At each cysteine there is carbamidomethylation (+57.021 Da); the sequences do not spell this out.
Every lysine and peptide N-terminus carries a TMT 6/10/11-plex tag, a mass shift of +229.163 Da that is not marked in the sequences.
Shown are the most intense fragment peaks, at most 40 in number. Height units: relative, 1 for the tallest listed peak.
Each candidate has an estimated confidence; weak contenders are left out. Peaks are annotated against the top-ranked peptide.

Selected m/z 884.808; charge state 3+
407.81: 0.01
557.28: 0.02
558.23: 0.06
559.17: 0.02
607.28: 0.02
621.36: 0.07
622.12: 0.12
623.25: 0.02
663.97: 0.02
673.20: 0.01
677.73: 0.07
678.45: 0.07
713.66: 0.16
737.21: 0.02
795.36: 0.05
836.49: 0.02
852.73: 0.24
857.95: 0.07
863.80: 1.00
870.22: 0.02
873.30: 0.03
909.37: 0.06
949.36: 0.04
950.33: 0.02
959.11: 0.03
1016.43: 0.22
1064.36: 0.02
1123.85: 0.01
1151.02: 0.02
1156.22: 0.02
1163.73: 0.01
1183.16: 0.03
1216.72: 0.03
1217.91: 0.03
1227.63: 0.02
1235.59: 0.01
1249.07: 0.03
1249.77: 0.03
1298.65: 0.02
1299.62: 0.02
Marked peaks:
mz,ion
622.12,y(5)
836.49,y(7) +VD
949.36,y(8) +L
1227.63,y(10) +YD
1298.65,y(11) +A
621.36,b(7)(2+)
713.66,b(9)(2+) +IA
795.36,b(10)(2+) +Y
852.73,b(11)(2+) +D
909.37,b(12)(2+) +L
1016.43,b(14)(2+) +VD
623.25,y(5) iso1
950.33,y(8) iso1
1299.62,y(11) iso1
Possible identities: {"INKPTTQIAYDLVDM(+15.99)GENR": "confident, 99%"}
Elemental formula: C109[13C]8H192N28[15N]2O37S | Intensity explained: 39% | Backbone bonds with an ion: 7 of 18 | Protein's organism: Paratrimastix pyriformis | Neutral mass: 2651.402 Da | Order taken from the database: I1-Q7, V13-D14, M15-R19

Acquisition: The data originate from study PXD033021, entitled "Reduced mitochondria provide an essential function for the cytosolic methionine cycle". Species sampled: Paratrimastix pyriformis. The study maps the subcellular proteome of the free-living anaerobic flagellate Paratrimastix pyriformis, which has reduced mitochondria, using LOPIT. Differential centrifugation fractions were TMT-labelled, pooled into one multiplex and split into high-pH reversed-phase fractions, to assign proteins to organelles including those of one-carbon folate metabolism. Sample conditions: material: cells; tmt channels: differential centrifugation subcellular fractions (LOPIT). Proteolytic enzyme: trypsin. These are CID spectra acquired on Orbitrap Fusion. Fragment m/z values are accurate only to about 0.5.